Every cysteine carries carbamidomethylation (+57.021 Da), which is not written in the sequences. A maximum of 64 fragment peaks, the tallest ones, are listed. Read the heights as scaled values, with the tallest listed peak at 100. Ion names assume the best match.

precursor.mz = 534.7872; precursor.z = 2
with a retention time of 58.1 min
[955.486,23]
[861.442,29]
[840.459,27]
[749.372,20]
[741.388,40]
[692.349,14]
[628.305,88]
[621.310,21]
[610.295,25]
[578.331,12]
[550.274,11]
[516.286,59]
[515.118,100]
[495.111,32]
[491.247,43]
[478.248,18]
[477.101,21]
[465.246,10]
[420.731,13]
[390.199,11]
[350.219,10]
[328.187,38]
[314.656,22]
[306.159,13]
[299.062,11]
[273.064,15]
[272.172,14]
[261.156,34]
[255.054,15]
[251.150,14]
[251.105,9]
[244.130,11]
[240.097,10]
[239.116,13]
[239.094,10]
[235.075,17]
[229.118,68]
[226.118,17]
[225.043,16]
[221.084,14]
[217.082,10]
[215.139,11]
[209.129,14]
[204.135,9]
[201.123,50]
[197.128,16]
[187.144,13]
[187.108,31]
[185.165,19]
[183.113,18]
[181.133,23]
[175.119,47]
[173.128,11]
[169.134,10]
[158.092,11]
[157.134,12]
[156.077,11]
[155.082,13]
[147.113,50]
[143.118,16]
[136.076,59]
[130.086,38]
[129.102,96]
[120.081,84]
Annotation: 147.11 (y1 +K) | 261.16 (y2 +N) | 390.20 (y3 +E) | 491.25 (y4 +T) | 628.31 (y5 +H) | 314.66 (y5(2+)) | 741.39 (y6 +I) | 840.46 (y7 +V) | 420.73 (y7(2+)) | 955.49 (y8 +D) | 478.25 (y8(2+)) | 229.12 (b2 +LD) | 328.19 (b3 +V) | 578.33 (b5 +IH) | 129.10 (y1-18) | 130.09 (y1-17) | 244.13 (y2-17) | 610.30 (y5-18) | 201.12 (a2) | 350.22 (internal VIH) | 465.25 (internal DVIH)
Candidates:
1. LDVIHTENK [99%]
Modifications: none
Precursor mass error: -1.2 ppm
Matched intensity: 44%
Bond coverage: 8 of 8
From protein: Cyclin-dependent kinase 2 (CDK2, P24941)
Location: 67-75
Taxon: Homo sapiens
Precursor neutral mass: 1067.560 Da

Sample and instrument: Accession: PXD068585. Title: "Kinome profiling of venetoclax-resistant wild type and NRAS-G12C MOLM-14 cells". Material from Homo sapiens was analysed. Sample conditions: strain: MOLM-14; material: cells; genotype: NRAS G12C; extract: multiplexed kinase inhibitor bead enrichment. The digestion used trypsin. Acquisition: HCD on Q Exactive HF.